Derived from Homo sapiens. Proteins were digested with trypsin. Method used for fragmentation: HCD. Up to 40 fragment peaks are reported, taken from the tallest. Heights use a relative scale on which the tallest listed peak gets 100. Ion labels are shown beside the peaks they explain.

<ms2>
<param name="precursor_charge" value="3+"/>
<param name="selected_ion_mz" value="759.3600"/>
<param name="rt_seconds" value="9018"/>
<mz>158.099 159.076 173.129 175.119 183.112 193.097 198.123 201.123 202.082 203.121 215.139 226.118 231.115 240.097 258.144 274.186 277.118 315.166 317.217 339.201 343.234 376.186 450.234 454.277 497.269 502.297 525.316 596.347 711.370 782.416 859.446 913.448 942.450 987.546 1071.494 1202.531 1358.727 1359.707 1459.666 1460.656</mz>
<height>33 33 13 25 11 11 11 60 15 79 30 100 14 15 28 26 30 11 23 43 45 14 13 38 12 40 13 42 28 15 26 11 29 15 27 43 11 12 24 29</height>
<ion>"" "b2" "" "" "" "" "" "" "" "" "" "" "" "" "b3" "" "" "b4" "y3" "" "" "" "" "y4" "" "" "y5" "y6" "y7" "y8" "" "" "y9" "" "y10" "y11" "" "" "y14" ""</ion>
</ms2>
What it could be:
1. TGVGYPQ[Deamidated]LSAVMEC[Carbamidomethyl]ADAAHGLK	0.75
2. TGVGYPQLSAVMEC[Carbamidomethyl]ADAAHGLK selected as M+1	0.25
Either deamidation, or the instrument picked a heavier isotope.
Source protein: GMP reductase 2 (GMPR2, Q9P2T1); Protein positions: 192-213; Organism: Homo sapiens; Precursor neutral mass: 2275.058 Da